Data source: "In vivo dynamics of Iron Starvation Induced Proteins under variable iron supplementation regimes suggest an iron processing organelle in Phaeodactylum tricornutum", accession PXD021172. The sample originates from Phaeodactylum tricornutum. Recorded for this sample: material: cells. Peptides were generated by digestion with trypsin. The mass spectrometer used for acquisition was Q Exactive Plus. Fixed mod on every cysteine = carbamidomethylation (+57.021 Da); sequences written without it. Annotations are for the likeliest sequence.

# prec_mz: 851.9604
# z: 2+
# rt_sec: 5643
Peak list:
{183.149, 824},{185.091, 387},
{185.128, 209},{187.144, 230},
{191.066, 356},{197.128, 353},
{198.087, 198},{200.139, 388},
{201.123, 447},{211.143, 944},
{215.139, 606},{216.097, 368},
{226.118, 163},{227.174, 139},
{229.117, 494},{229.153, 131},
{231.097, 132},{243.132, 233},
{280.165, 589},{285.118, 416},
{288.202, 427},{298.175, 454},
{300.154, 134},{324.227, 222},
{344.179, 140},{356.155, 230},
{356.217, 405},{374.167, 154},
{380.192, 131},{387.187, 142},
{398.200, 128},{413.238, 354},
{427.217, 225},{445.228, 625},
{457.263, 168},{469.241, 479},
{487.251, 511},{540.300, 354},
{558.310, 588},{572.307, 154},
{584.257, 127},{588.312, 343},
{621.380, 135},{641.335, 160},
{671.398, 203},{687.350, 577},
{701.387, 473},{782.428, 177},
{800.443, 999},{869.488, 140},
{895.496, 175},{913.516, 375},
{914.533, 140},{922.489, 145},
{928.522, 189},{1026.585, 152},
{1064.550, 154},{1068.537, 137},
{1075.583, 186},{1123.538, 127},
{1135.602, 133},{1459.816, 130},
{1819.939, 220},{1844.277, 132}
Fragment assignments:
a2 187.144
y2 191.066
b2-H2O 197.128
int SGA-H2O 198.087
b2 215.139
int SGA 216.097
b3-H2O 298.175
int ALD 300.154
int TEL 344.179
int ELI 356.217
int SALD 387.187
b4-H2O 427.217
b4 445.228
int TELI 457.263
b5-H2O 540.300
b5 558.310
b6 671.398
b7-H2O 782.428
b7 800.443
b8-H2O 895.496
b8 913.516
Best candidate: ITTELIEIISGASALDG
ID confidence: 90%
Chemical formula: C74H127N17O28 | Calculated monoisotopic mass: 1701.9036 Da | Precursor error: +1.5 ppm | Matched intensity: 38% | Cleavages seen: 7 of 16 | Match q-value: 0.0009 | Protein match: ATP synthase subunit gamma, mitochondrial (PHATRDRAFT_18398, B7FTE2) | Position in protein: 289-305